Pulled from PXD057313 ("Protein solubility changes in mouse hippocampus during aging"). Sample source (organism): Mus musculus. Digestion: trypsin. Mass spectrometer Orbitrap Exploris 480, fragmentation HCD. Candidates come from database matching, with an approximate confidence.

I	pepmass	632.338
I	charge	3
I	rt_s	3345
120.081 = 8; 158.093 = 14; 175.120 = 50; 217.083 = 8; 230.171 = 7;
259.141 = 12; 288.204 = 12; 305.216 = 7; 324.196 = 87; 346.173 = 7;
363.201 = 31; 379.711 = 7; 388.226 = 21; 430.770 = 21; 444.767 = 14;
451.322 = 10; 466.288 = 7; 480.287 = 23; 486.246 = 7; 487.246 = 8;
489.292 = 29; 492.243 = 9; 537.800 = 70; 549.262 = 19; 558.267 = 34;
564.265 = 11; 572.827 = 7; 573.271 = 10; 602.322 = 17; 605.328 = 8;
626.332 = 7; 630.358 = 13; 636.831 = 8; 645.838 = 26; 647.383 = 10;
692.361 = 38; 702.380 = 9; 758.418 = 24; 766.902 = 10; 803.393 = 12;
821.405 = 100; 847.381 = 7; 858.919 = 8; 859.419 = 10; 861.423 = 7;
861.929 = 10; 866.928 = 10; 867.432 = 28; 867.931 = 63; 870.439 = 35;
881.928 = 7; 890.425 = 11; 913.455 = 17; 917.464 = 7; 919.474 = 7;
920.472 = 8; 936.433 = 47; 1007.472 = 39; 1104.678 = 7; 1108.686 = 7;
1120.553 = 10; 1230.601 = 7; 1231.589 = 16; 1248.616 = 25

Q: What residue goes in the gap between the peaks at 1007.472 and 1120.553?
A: gap=113.081; residue=leucine or isoleucine (L/I); residue mass=113.084

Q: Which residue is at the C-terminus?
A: Arginine, i.e. R.

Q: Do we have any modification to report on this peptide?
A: Yes, as follows: a TMTpro tag on the N-terminus.

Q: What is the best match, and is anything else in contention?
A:
  [TMTpro]-RADQLADESLESTR, high, 99%

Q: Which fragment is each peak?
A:
- 821.405: y7
- 324.196: b3++
- 537.800: b7++
- 175.120: y1
- 936.433: y8
- 1007.472: y9
- 692.361: y6
- 363.201: y3
- 645.838: b9++
- 1248.616: y11
- 758.418: b4-NH3
- 480.287: b6++
- 388.226: b4++
- 602.322: b8++
- 1231.589: y11-NH3
- 158.093: y1-NH3
- 444.767: b5++
- 630.358: b3-NH3
- 259.141: y2-NH3
- 803.393: y7-H2O
- 766.902: b11++
- 1120.553: y10
- 647.383: b3
- 492.243: y4
- 702.380: b10++
- 636.831: b9-H2O++
- 217.083: int. ES
- 605.328: y5
- 305.216: intact tag
- 626.332: precursor-H2O+++
- 346.173: y3-NH3
- 379.711: b4-NH3++
- 1230.601: y11-H2O

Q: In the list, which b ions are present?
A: b3, b4, b5, b6, b7, b8, b9, b10 and b11.

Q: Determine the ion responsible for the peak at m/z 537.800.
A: The m/z 537.800 peak is b7++, meaning the first 7 residues (RADQLAD), charge 2+.

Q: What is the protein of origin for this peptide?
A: Synaptosomal-associated protein 25 (Snap25, P60879), residues 17 to 30.